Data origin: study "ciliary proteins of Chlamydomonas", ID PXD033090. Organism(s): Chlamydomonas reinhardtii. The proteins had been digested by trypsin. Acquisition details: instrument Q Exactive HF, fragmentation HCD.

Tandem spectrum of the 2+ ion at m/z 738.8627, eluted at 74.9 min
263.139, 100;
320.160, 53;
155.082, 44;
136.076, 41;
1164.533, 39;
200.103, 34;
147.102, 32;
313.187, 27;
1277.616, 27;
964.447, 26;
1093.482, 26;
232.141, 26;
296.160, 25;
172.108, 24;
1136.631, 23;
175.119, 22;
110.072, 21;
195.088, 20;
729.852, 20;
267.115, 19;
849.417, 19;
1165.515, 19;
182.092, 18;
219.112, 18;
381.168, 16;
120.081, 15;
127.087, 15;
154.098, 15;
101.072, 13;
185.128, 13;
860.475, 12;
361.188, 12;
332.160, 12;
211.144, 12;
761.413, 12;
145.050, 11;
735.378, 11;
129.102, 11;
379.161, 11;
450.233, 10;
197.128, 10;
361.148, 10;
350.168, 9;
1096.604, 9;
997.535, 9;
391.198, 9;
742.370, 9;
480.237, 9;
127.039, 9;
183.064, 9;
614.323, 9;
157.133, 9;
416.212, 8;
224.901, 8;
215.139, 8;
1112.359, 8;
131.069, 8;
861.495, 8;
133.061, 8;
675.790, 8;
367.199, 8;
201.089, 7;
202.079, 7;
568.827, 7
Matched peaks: 175.119 = y1 +R | 232.141 = y2 +G | 361.188 = y3 +E | 735.378 = y6 +FNL | 849.417 = y7 +N | 964.447 = y8 +D | 1093.482 = y9 +E | 1164.533 = y10 +A | 1277.616 = y11 +L | 200.103 = b2 +QA | 313.187 = b3 +L | 416.212 = y7-H2O++ | 182.092 = b2-H2O | 296.160 = b3-NH3 | 367.199 = b4-NH3 | 101.072 = a1 | 172.108 = a2 | 729.852 = precursor-H2O++ | 120.081 = imm(F)
Sequence: QALAEDNFNLEGR [0.99]
Precursor mass error: +7.0 ppm
Matched intensity: 36%
Backbone bonds with an ion: 9 of 12
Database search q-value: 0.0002
Measured neutral mass: 1475.711 Da
Residues the ladder does not order: Q1-A2, F8-L10
Likely also present: HGWVHVSTGDLLR, 2+, precursor 738.89. Ions: 195.088 = b2 | 381.168 = b3 | 480.237 = b4 | 761.413 = y7 | 1096.604 = y10